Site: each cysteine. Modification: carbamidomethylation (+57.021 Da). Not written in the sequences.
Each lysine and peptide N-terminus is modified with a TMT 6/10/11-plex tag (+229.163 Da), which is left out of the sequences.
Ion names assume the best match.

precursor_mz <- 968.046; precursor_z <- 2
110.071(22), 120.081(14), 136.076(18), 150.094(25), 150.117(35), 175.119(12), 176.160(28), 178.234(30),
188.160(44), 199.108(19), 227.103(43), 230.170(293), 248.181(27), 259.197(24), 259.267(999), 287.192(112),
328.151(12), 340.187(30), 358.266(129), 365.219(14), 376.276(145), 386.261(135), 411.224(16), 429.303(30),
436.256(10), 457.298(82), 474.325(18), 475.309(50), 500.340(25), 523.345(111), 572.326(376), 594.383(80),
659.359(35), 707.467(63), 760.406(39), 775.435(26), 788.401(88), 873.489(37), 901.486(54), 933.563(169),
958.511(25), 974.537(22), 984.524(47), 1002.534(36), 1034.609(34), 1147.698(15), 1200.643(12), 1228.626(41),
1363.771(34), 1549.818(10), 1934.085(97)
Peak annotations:
ion	m/z
F immonium	120.081
int. TP	199.108
int. PE	227.103
cleaved tag	230.170
a1	259.197
b1	287.192
int. TPE	328.151
int. PEL	340.187
a2	358.266
y1	376.276
b2	386.261
int. PELA	411.224
a3	429.303
b3	457.298
y2	523.345
b4	572.326
y3	594.383
b5	659.359
y4	707.467
a6	760.406
b6	788.401
a7	873.489
b7	901.486
y6	933.563
a8	974.537
b8-H2O	984.524
b8	1002.534
y7	1034.609
y8	1147.698
b10	1228.626
y10	1363.771
Peptide call: GVAN[Deamidated]SELTPELAFK (high)
Share of listed intensity explained: 61% | Bonds covered: 12 of 13 | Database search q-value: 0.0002 | Source protein: Phosphoglucosamine mutase (glmM, O34824) | Location: 12-25 | Taxon: Bacillus subtilis | Measured neutral mass: 1934.077 Da | Residues whose order the peaks leave open: P9-E10

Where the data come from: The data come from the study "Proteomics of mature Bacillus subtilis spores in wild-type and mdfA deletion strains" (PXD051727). This sample is of Bacillus subtilis PY79 origin. Experimental condition: strain: PY79; material: mature spores; extract: high pH reversed-phase peptide fraction; fraction: 4. Protease: trypsin. Instrument: Orbitrap Fusion.